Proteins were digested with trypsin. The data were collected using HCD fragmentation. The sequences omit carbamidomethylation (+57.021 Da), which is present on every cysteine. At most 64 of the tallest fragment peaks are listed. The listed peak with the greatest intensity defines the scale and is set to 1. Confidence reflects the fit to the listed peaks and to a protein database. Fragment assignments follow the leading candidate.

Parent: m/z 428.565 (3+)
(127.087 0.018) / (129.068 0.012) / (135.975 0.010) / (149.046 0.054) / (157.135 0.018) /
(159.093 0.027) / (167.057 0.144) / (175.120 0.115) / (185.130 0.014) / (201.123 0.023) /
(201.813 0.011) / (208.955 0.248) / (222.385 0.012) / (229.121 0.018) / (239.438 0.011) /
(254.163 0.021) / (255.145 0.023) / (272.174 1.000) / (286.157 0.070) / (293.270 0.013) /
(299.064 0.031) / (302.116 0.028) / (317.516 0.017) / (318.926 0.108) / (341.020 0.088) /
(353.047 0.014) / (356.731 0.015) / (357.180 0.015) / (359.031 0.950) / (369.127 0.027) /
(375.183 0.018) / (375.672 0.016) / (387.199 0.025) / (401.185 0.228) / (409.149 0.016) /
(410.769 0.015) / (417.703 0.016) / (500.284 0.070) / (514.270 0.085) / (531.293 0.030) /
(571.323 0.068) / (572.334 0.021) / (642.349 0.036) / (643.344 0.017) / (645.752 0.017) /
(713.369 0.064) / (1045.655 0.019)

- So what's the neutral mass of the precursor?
  Using (m/z − 1.00728) × 3, the mass is 1282.673 Da.

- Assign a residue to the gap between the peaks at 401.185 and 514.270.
  It works out to 113.085, which fits leucine or isoleucine (L/I) (residue mass 113.084).

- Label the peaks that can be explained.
  157.135 (int(AL-CO)) | 159.093 (imm W) | 175.120 (y1) | 185.130 (int(AL)) | 201.123 (int(DL-CO)) | 229.121 (int(DL)) | 254.163 (y2-H2O) | 255.145 (y2-NH3) | 272.174 (y2) | 286.157 (b2) | 302.116 (int(WD)) | 357.180 (int(DLQ)) | 387.199 (y3) | 401.185 (b3) | 500.284 (y4) | 514.270 (b4) | 571.323 (y5) | 642.349 (prec(2+)) | 713.369 (b6)

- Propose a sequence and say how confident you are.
  VWDLQAALDPR
Estimated confidence: firm
Not ruled out: n/a

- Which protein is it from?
  F-box/WD repeat-containing protein 11 (FBXW11, Q9UKB1), residues 467 to 477.